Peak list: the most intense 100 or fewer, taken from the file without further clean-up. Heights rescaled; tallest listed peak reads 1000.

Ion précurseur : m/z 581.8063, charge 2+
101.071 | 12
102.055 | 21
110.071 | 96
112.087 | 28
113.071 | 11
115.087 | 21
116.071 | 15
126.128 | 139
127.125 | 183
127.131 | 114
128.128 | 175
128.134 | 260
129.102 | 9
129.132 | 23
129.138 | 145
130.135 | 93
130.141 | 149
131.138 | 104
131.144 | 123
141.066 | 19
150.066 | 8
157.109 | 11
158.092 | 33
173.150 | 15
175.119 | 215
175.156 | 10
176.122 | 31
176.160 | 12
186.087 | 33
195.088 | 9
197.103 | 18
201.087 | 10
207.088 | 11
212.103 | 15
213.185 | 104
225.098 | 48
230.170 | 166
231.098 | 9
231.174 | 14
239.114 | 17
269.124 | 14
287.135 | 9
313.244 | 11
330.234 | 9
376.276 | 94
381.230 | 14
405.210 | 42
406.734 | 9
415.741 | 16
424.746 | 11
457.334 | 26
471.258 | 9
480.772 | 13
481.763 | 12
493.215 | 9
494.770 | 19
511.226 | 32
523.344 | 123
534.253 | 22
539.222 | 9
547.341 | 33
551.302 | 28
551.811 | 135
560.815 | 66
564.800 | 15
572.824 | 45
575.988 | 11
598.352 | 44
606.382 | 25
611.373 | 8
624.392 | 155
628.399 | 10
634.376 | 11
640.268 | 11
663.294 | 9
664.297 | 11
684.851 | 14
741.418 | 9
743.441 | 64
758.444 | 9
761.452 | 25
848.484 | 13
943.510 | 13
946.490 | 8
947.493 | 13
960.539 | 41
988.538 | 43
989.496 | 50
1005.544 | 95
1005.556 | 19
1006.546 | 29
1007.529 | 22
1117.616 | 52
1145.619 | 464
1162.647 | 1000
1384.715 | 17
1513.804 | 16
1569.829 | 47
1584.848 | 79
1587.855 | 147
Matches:
  GGAESHTFK(+229.16) [firm]
Modified residues: a TMT 6/10/11-plex tag on K9 | Molecular formula: C48[13C]4H80N13[15N]O16 | Error: -0.1 ppm | Bond coverage: 6 of 8 | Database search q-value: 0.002 | Protein match: Cysteine-rich protein 1 (CRIP1, P50238) | Location: 69-77 | Observed mass: 1161.598 Da
Peak assignments: 102.055 (imm E), 110.071 (imm H), 126.128 (tag reporter), 127.125 (tag reporter), 127.131 (tag reporter), 128.128 (tag reporter), 128.134 (tag reporter), 129.132 (tag reporter), 129.138 (tag reporter), 130.135 (tag reporter), 130.141 (tag reporter), 131.138 (tag reporter), 131.144 (tag reporter), 158.092 (a3), 186.087 (b3), 230.170 (intact tag), 231.174 (intact tag 13C), 376.276 (y1), 381.230 (y4 2+), 415.741 (y5-H2O 2+), 424.746 (y5 2+), 511.226 (a6), 523.344 (y2), 539.222 (b6), 606.382 (y3-H2O), 624.392 (y3), 640.268 (b7), 743.441 (y4-H2O), 761.452 (y4), 848.484 (y5)

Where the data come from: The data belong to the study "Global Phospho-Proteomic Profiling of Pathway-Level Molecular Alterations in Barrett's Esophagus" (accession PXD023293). Source species: Homo sapiens. Experimental condition: material: esophageal biopsy; multiplexed: Barrett's esophagus, paired adjacent normal and non-Barrett's control biopsies. Proteolytic enzyme: trypsin. Instrument | Q Exactive HF-X. Charge deconvolution was applied to those fragments whose charge was readable.